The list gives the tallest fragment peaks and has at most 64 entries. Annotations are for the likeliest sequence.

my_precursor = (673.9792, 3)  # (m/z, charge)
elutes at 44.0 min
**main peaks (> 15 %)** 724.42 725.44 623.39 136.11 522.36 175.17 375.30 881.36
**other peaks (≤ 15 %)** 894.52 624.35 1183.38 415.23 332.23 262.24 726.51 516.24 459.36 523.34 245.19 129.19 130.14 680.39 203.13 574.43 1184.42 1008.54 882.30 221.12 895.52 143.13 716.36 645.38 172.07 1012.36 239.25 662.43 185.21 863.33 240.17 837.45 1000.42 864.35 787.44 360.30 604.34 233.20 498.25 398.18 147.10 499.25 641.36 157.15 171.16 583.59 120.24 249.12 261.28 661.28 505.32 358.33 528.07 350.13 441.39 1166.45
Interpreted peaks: y6 724.42, y6 13C 725.44, y5 623.39, imm. Y 136.11, y4 522.36, y1 175.17, y3 375.30, b7 881.36, y8 894.52, y5 13C 624.35, b10 1183.38, b3 415.23, y2 262.24, b4 516.24, y4 13C 523.34, y2-NH3 245.19, b10 13C 1184.42, y9 1008.54, b7 13C 882.30, y8 13C 895.52, b8 1012.36, b7-H2O 863.33, y7 837.45, b3-NH3 398.18, y1-H2O 157.15, imm. F 120.24, b5-H2O 661.28, y3-NH3 358.33, b7 2+ 441.39, b10-NH3 1166.45
Leading candidate: YNHTYSDMNGITTFISR (confidence 0.99)
Theoretical neutral mass: 2018.9156 Da; Precursor error: +0.1 ppm; Measured neutral mass: 2018.916 Da; Peptide ends: one end was not made by the enzyme

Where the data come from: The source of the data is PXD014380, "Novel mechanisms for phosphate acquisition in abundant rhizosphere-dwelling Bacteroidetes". The analysed material came from Flavobacterium sp. 316. The study asks how rhizosphere Flavobacterium acquire phosphorus. The model strain Flavobacterium johnsoniae DSM2064 was grown in triplicate cultures in minimal medium with replete or deplete phosphate, and proteins were analysed by label-free shotgun proteomics. Experimental condition: strain: DSM2064 (UW101); treatment: phosphate deplete; dose: 50 µM KH2PO4; medium: Minimal A medium with glucose. Cleavage enzyme: trypsin. MS instrument: Orbitrap Fusion ETD. Fragment tolerance: 0.5 m/z.